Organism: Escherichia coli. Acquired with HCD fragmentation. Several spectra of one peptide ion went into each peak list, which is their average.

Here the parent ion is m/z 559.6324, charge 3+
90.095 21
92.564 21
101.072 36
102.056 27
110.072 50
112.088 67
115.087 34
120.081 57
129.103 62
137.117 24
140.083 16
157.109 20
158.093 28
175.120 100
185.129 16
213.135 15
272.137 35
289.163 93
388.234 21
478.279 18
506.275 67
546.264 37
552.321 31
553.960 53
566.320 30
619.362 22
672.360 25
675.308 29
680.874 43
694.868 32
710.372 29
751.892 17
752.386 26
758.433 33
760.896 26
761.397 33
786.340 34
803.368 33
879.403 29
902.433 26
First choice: RTTFIRVQEQENR (confidence 99%)
Calculated monoisotopic mass: 1675.8754 Da
Intensity explained: 73%
Backbone bonds with an ion: 10 of 12
Taxon: Escherichia coli
Fragment matches: Q immonium (101.072), E immonium (102.056), R-NH3 immonium (112.088), F immonium (120.081), y_1-H2O (157.109), y_1-NH3 (158.093), y_1 (175.120), y_2-NH3 (272.137), y_2 (289.163), b_6++ (388.234), a_4 (478.279), b_4 (506.275), y_4 (546.264), precursor-NH3+++ (553.960), b_9++ (566.320), b_5 (619.362), y_5 (675.308), b_11++ (694.868), y_11++ (710.372), b_12++ (751.892), y_12-NH3++ (752.386), b_6-NH3 (758.433), y_12++ (760.896), y_12++ isotope (761.397), y_6-NH3 (786.340), y_6 (803.368), y_7 (902.433)